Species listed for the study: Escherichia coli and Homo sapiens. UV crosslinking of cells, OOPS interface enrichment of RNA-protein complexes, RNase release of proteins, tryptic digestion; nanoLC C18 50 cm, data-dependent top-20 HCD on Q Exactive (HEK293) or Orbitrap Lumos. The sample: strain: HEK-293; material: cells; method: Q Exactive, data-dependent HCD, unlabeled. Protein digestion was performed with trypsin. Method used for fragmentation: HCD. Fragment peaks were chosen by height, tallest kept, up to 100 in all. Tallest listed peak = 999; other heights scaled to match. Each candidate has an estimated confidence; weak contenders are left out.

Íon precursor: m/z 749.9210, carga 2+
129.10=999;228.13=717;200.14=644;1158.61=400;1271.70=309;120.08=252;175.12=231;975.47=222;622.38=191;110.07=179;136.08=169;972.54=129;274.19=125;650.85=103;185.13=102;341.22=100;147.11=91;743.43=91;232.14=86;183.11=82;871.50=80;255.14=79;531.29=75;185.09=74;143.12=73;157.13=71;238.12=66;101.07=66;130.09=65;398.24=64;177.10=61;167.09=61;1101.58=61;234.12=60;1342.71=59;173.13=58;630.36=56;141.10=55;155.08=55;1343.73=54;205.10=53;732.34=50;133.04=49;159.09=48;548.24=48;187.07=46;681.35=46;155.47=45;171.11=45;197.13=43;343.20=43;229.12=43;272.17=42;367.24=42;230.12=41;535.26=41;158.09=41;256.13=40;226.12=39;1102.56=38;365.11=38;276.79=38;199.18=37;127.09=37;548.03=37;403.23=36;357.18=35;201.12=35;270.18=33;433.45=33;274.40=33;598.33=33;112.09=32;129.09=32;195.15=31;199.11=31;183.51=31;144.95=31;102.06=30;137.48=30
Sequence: [Carbamidomethyl]-VALGETQLVQEVR
ID confidence: 0.65
Alternative assignments: none
Precursor neutral mass: 1497.827 Da
What each peak is: y1 (175.12); y2 (274.19); y3 (403.23); y4 (531.29); y5 (630.36); y6 (743.43); y7 (871.50); y8 (972.54); y9 (1101.58); y10 (1158.61); y11 (1271.70); b2 (228.13); b3 (341.22); b4 (398.24); y1-17 (158.09); a1 (129.10); a2 (200.14); internal-LG-28 (143.12); internal-AL-28 (157.13); internal-LG (171.11); internal-AL (185.13); internal-GE (187.07); internal-EV-28 (201.12); internal-EV (229.12); internal-TQ (230.12); internal-TQL (343.20); imm. Q (101.07); imm. E (102.06); imm. R-17 (112.09)